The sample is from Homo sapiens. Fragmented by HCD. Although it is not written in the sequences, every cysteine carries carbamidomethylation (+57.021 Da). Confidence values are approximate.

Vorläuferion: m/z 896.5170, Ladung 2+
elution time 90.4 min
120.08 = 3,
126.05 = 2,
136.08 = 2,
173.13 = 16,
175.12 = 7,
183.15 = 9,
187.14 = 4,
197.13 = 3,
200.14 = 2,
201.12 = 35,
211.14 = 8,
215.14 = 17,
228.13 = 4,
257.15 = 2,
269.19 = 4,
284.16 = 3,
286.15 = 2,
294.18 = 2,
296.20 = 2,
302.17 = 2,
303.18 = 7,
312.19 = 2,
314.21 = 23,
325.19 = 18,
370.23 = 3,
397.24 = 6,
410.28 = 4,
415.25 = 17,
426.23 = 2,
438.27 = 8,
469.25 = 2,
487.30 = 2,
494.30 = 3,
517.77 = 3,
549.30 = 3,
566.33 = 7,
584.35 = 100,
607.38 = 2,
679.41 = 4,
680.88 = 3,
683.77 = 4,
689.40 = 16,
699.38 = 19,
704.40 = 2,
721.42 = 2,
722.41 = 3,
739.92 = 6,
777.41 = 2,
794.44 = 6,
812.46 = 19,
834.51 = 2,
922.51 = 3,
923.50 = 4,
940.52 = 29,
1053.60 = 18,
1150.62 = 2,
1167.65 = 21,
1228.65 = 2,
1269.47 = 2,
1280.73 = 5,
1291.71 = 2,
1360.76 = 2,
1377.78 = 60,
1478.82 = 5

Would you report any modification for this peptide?
No, none to report.

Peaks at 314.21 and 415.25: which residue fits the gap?
Spacing 101.04 -> threonine (T), residue mass 101.05.

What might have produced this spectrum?
SLLTPLNLQIDPAIQR
Conf.: secure
Also possible: none in contention

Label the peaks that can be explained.
584.35 = y5 | 1377.78 = y12 | 201.12 = b2 | 940.52 = y8 | 314.21 = b3 | 1167.65 = y10 | 812.46 = y7 | 699.38 = y6 | 1053.60 = y9 | 325.19 = internal PLN | 215.14 = internal LT | 415.25 = b4 | 173.13 = a2 | 689.40 = y12^2 | 183.15 = internal PL-CO | 438.27 = internal PLNL | 211.14 = internal PL | 303.18 = y2 | 566.33 = internal PLNLQ | 175.12 = y1 | 739.92 = y13^2 | 397.24 = b4-H2O | 1478.82 = y13 | 1280.73 = y11 | 187.14 = internal LT-CO | 923.50 = y8-NH3 | 228.13 = internal LN | 679.41 = internal PLNLQI | 494.30 = b5-H2O | 922.51 = y8-H2O | 680.88 = y12-NH3^2 | 197.13 = internal LT-H2O | 722.41 = b7-NH3 | 1150.62 = y10-NH3 | 312.19 = internal LTP | 294.18 = internal LTP-H2O | 426.23 = internal TPLN | 1360.76 = y12-NH3 | 721.42 = b7-H2O | 200.14 = internal LN-CO | 487.30 = y4 | 296.20 = b3-H2O | 286.15 = y2-NH3 | 607.38 = b6-H2O | 834.51 = b8-H2O

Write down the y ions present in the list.
y1, y2, y4, y5, y6, y7, y8, y9, y10, y11, y12 and y13.

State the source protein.
Keratin, type II cytoskeletal 6B (KRT6B, P04259), residues 143 to 158 (not unique: other genes encoding it, 1).

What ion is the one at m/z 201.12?
Identity of m/z 201.12: b2 - the first 2 residues (SL), charge 1+.

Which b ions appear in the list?
b2, b3 and b4.